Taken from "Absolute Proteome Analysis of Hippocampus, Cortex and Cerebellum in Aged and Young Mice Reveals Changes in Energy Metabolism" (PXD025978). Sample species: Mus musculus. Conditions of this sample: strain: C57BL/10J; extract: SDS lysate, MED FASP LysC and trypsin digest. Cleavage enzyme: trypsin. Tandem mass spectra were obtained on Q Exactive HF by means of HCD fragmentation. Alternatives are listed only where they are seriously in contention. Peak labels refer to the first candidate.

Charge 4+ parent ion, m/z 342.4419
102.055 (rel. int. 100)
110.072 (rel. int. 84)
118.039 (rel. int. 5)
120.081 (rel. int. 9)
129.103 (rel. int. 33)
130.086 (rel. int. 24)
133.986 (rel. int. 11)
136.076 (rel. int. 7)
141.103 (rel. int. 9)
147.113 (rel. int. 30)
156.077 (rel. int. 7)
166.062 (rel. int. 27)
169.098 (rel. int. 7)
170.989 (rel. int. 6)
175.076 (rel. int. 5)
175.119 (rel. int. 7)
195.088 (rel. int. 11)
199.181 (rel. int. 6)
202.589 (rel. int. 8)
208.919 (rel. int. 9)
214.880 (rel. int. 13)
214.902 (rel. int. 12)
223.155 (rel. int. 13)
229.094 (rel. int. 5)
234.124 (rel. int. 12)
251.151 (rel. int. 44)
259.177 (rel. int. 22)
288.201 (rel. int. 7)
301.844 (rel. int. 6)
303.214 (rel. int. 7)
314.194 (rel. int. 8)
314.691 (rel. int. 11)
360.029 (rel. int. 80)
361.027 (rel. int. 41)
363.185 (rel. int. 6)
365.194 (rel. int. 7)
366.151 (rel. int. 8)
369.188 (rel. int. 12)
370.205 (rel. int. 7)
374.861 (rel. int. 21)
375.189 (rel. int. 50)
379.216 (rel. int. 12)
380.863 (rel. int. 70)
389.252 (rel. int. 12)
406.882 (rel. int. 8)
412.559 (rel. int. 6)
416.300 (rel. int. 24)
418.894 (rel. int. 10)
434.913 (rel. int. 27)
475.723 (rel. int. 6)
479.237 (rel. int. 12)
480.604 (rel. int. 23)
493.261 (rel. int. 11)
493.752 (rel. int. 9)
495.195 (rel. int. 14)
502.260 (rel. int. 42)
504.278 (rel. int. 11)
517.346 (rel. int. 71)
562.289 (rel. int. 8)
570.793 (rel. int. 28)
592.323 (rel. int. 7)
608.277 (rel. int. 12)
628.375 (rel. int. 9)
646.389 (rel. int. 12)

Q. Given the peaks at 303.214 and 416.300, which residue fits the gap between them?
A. Observed difference: 113.086. Matching residue: leucine or isoleucine (L/I). Residue mass: 113.084.

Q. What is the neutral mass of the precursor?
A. Evaluating 4 × (m/z − 1.00728) gives 1365.738 Da.

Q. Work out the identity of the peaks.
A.
  102.055 imm E
  110.072 imm H
  129.103 y1-H2O
  130.086 y1-NH3
  147.113 y1
  199.181 a2
  229.094 internal GGN
  259.177 y4++
  303.214 y2
  314.691 y5-H2O++
  365.194 internal IHGG
  366.151 internal HGGN
  379.216 y6-H2O++
  380.863 y10+++
  416.300 y3
  493.261 y9-H2O++
  493.752 y9-NH3++
  502.260 y9++
  517.346 y4
  570.793 y10++
  592.323 b6
  628.375 y5-H2O
  646.389 y5

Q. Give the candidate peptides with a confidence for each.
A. LIHGGNEETLRK (high, 99%)

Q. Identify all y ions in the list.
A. y1, y2, y3, y4, y5, y9 and y10.

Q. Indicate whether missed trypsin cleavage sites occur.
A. Number missed: 1, directly after R11.

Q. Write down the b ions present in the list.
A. b6.

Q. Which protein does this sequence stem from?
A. Carnitine O-palmitoyltransferase 2, mitochondrial (Cpt2, P52825), residues 306 to 317.